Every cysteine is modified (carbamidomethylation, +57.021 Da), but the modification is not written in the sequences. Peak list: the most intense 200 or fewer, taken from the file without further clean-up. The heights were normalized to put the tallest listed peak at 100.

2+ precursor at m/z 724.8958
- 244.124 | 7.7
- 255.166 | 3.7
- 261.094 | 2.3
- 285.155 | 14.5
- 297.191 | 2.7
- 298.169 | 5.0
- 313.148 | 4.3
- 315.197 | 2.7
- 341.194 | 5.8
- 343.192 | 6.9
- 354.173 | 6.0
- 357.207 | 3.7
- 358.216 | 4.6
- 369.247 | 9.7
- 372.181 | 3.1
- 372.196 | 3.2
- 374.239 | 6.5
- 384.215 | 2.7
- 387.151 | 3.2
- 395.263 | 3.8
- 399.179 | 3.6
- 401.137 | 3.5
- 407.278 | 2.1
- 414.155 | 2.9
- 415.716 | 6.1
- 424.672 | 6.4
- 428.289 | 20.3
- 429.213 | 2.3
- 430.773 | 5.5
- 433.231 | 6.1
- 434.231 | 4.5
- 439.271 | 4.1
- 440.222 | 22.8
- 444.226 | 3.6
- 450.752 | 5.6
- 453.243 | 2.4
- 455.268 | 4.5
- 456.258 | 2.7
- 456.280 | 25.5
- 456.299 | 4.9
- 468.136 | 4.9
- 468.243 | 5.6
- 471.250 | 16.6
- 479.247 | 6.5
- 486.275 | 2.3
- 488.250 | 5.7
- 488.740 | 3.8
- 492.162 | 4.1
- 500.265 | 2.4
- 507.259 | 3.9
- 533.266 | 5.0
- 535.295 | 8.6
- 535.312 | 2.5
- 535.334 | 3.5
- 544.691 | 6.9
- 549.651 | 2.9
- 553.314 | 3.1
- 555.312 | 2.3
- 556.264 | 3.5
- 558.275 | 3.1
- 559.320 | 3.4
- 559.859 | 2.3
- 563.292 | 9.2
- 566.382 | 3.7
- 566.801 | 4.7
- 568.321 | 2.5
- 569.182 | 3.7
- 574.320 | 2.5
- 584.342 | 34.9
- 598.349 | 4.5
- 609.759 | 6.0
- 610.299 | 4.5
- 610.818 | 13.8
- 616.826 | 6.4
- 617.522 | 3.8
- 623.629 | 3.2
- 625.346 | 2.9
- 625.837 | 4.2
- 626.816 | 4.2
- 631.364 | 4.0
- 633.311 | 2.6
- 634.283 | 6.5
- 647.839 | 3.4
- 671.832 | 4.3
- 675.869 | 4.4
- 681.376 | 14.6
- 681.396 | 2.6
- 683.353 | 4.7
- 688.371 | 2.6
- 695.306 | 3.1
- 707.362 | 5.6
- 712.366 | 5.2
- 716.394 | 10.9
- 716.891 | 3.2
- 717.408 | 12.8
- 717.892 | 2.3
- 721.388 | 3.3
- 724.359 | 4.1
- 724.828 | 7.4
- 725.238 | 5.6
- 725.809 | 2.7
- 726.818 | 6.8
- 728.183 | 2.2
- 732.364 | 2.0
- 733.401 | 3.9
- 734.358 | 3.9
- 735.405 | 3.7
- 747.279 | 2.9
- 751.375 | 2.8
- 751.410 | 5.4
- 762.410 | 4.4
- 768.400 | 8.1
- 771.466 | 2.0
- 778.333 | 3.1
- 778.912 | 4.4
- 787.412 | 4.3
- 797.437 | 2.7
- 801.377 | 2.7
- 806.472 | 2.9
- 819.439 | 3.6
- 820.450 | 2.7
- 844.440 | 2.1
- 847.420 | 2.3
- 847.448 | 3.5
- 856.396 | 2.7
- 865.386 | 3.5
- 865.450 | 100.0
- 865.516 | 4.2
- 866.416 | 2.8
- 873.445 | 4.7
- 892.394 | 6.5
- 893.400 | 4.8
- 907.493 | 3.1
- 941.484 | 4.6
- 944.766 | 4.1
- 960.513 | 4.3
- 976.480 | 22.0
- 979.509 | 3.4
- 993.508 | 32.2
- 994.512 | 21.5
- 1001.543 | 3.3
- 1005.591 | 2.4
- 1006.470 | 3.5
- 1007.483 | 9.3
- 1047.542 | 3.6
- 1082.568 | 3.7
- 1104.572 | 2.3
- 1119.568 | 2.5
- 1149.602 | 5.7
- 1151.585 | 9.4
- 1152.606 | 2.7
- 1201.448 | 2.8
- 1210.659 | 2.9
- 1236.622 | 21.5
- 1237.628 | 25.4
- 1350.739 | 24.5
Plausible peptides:
1. VLSGVQPSGALHLGN - 99%
Formula: C63H105N19O20
Monoisotopic mass: 1447.7783 Da
Backbone bonds with an ion: 9 of 14
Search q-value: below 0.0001
Source protein: Tryptophan--tRNA ligase (trpS, Q9AC05)
Protein positions: 15-29
Organism: Caulobacter vibrioides
Neutral mass: 1447.777 Da
Peptide ends: one end was not made by the enzyme
Residues the ladder does not order: V1-L2, G9-A10, H12-N15
Annotated peaks: 285.16 is y3-H2O, 313.15 is internal QPS, 341.19 is y7(2+), 357.21 is b4, 428.29 is a5, 433.23 is y9(2+), 440.22 is y4, 456.28 is b5, 488.25 is y10-H2O(2+), 488.74 is y10-NH3(2+), 553.31 is y5, 563.29 is internal PSGALH, 566.80 is y12-NH3(2+), 584.34 is b6, 610.30 is y13-NH3(2+), 681.38 is y7, 681.40 is b7, 716.39 is parent-NH3(2+), 716.89 is parent-NH3(2+) iso1, 751.38 is y8-NH3, 751.41 is b8-NH3, 768.40 is y8, 847.45 is y9-H2O, 865.45 is y9, 976.48 is y10-NH3, 993.51 is y10, 994.51 is y10 iso1, 1149.60 is y12, 1236.62 is y13, 1237.63 is y13 iso1

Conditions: In terms of species, the sample is from Caulobacter vibrioides NA1000. The proteins underwent trypsin digestion. Recorded on timsTOF Pro.